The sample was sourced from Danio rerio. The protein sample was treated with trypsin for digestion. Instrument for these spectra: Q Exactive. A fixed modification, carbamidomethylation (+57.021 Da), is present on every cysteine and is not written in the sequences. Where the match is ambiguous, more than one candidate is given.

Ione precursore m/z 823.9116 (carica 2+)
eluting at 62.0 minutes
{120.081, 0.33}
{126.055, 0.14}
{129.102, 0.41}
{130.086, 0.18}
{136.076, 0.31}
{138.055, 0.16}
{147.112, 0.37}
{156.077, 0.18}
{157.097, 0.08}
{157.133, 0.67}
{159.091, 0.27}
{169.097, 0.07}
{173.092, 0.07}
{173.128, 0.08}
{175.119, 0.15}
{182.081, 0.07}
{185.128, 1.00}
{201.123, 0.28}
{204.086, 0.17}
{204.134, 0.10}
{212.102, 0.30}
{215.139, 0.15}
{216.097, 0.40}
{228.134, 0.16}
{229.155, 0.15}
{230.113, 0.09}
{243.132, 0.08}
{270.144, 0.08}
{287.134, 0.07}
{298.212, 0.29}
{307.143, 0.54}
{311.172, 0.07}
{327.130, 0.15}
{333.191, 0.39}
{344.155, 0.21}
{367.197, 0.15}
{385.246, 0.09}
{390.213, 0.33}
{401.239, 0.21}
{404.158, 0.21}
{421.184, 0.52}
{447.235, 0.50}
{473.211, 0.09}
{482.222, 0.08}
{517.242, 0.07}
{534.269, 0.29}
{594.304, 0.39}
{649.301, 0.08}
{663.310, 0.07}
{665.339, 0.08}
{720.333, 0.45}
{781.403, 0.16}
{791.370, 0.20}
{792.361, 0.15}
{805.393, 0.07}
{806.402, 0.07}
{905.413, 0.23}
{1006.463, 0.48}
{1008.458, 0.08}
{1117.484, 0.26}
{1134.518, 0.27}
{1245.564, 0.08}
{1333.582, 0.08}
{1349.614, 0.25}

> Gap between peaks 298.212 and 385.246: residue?
gap=87.034; residue=serine (S); residue mass=87.032

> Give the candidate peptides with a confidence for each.
1. ALLSQQTNAGELNCK (0.99)

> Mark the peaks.
129.102 y1-H2O+, 130.086 y1-NH3+, 147.112 y1+, 157.133 a2+, 173.128 internal-LS-CO, 185.128 b2+, 201.123 internal-LS, 212.102 internal-QT-H2O, 215.139 internal-EL-CO, 216.097 internal-SQ, 228.134 internal-LN, 230.113 internal-QT, 243.132 internal-EL, 287.134 internal-TNA, 298.212 b3+, 307.143 y2+, 344.155 internal-SQQ, 385.246 b4+, 404.158 y3-NH3+, 421.184 y3+, 517.242 y4-NH3+, 534.269 y4+, 663.310 y5+, 720.333 y6+, 791.370 y7+, 905.413 y8+, 1006.463 y9+, 1117.484 y10-NH3+, 1134.518 y10+, 1349.614 y12+

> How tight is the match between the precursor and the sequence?
Computed m/z 823.9120, giving -0.4 ppm error.

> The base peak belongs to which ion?
Ion: b2+. m/z: 185.128. Corresponds to the first 2 residues (AL), charge 1+.

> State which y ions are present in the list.
y1, y2, y3, y4, y5, y6, y7, y8, y9, y10 and y12.

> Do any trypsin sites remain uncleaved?
Missed cleavages: none.